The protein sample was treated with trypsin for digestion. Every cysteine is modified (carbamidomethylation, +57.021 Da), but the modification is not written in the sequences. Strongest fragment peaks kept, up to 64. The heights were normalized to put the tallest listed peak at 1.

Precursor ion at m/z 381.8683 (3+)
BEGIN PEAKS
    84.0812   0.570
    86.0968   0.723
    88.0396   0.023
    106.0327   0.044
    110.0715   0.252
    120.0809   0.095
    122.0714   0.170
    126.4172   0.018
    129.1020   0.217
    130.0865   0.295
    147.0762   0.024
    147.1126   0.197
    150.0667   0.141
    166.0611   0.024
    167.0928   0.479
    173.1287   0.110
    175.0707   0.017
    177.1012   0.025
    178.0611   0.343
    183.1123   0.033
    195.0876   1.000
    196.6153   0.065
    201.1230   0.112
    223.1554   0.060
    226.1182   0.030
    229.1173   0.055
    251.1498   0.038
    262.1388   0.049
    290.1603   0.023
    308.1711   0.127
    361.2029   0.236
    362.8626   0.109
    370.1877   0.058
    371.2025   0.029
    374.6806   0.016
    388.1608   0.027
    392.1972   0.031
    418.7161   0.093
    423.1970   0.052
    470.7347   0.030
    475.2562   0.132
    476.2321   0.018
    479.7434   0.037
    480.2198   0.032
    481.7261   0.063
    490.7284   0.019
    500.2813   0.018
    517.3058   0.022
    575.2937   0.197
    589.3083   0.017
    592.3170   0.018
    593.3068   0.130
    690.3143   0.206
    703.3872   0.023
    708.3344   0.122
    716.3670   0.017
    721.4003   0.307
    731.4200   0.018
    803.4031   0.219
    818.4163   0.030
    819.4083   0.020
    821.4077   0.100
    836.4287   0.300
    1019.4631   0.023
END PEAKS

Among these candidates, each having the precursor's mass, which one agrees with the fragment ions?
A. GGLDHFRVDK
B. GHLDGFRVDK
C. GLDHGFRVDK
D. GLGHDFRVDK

B
Count the b and y ions that match: 6 for A, 13 for B, 8 for C and 6 for D.

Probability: 99%
Explained peaks: 84.0812 [imm. K-17], 86.0968 [imm. L/I], 88.0396 [imm. D], 110.0715 [imm. H], 120.0809 [imm. F], 129.1020 [y1-18], 130.0865 [y1-17], 147.1126 [y1], 167.0928 [a2], 195.0876 [b2], 201.1230 [internal LD-28], 223.1554 [internal HL-28], 229.1173 [internal LD], 251.1498 [internal HL], 262.1388 [y2], 290.1603 [b3-18], 308.1711 [b3], 361.2029 [y3], 362.8626 [y9(3+)], 371.2025 [internal RVD], 392.1972 [b7(2+)], 418.7161 [y7(2+)], 423.1970 [b4], 475.2562 [y8(2+)], 480.2198 [b5], 490.7284 [b9-17(2+)], 500.2813 [y4-17], 517.3058 [y4], 703.3872 [y6-18], 721.4003 [y6], 818.4163 [y7-18], 819.4083 [y7-17], 836.4287 [y7]